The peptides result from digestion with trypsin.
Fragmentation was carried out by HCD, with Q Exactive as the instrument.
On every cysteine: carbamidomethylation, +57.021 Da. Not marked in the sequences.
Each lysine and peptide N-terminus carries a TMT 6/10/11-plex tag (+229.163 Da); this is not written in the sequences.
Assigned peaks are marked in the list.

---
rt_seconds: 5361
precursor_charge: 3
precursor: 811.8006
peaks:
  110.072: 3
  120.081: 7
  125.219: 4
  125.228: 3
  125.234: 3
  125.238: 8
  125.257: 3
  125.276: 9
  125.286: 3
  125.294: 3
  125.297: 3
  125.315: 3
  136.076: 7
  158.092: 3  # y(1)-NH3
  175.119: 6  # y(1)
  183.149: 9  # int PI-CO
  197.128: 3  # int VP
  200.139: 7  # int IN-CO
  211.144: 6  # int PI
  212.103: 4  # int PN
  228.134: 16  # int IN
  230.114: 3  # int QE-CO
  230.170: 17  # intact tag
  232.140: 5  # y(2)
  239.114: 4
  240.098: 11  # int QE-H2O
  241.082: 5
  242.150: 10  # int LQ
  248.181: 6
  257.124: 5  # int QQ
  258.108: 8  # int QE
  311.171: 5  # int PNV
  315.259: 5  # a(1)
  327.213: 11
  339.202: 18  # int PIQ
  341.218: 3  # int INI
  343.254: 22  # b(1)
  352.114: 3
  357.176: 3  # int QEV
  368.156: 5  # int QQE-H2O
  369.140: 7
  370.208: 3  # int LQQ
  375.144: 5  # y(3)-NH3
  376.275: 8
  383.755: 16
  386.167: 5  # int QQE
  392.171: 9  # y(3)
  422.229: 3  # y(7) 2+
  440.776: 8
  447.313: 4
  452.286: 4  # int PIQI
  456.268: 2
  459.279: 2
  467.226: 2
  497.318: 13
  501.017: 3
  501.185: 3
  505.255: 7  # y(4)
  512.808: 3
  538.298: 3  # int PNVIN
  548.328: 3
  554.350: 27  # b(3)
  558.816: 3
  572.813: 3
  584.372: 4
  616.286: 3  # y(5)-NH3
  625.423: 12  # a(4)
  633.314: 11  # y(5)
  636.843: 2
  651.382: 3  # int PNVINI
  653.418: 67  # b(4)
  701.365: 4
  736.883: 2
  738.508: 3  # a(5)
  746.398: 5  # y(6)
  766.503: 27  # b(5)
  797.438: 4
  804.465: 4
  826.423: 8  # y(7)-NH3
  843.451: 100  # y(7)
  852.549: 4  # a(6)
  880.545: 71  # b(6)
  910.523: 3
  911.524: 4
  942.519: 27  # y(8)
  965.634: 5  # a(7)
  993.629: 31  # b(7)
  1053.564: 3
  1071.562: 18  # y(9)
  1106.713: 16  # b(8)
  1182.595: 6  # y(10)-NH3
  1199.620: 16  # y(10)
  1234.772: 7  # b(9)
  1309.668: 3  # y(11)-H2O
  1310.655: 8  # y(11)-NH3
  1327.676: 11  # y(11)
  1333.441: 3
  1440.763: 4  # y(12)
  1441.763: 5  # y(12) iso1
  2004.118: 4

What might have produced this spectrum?
LPNVINILQQEVPIQICGR (prob. 99%)

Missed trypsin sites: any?
It has none.

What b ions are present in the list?
b1, b3, b4, b5, b6, b7, b8 and b9.